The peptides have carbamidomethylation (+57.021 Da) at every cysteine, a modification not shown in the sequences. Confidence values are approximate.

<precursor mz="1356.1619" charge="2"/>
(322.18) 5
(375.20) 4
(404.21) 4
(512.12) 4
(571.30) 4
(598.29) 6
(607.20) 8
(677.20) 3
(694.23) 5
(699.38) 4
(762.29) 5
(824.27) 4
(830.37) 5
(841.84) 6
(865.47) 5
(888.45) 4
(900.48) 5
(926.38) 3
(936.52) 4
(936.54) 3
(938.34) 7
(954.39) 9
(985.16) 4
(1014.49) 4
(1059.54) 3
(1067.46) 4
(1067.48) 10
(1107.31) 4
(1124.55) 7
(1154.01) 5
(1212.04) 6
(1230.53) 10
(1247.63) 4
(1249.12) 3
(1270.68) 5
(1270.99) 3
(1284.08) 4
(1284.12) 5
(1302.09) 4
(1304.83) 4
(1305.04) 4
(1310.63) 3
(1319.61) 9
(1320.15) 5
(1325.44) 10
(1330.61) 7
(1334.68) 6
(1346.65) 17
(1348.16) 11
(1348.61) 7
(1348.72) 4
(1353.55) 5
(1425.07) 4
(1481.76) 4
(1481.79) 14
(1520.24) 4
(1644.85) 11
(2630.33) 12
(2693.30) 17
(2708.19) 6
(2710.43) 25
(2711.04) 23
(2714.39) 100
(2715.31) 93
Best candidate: FSDNDDFIIYPNPTTAHQDIFIK - 90%
Mods: none; Calculated monoisotopic mass: 2710.2915 Da; Backbone bonds with an ion: 7 of 22; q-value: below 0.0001
Fragment annotation: 677.20 (b6-NH3); 694.23 (b6); 824.27 (b7-NH3); 900.48 (y7); 954.39 (b8); 1067.46 (b9); 1124.55 (y19++); 1230.53 (b10); 1270.68 (y11); 1481.79 (y13); 1644.85 (y14)

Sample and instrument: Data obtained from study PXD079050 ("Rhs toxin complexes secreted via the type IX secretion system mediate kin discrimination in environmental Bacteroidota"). Source species: Chryseobacterium nematophagum. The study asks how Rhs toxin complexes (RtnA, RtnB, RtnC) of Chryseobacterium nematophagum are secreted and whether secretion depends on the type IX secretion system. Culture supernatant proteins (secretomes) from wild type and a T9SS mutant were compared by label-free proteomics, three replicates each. Conditions of this sample: material: culture supernatant (secreted proteins); time: overnight culture; extract: TCA precipitation. Cleaved with trypsin. The experiment used timsTOF HT as its mass spectrometer.